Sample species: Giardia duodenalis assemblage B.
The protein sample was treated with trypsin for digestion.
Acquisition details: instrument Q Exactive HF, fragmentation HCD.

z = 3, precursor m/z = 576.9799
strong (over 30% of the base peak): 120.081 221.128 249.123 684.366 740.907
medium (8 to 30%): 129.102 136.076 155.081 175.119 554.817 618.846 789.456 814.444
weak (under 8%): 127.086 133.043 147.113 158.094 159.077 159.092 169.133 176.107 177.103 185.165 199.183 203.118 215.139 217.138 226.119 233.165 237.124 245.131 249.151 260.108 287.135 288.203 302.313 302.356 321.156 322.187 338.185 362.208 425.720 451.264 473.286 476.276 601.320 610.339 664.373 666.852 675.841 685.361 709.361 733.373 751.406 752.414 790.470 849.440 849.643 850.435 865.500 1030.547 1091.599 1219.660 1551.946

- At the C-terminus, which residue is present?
  Arginine (R).

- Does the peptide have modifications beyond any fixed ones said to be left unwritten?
  Nope.

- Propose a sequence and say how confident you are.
  TFLMQYRPQLIYR
Confidence: confident, 99%

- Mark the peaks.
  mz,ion
175.119,y1
338.185,y2
451.264,y3
789.456,y6
473.286,y7++
554.817,y8++
618.846,y9++
684.366,y10++
740.907,y11++
814.444,y12++
249.123,b2
362.208,b3
158.094,y1-NH3
321.156,y2-NH3
1091.599,y8-NH3
1219.660,y9-NH3
610.339,y9-NH3++
221.128,a2
217.138,int LM-CO
226.119,int PQ
245.131,int LM
260.108,int MQ
120.081,immonium F
136.076,immonium Y

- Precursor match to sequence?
  Calculated m/z 576.9800 implies an error of -0.2 ppm.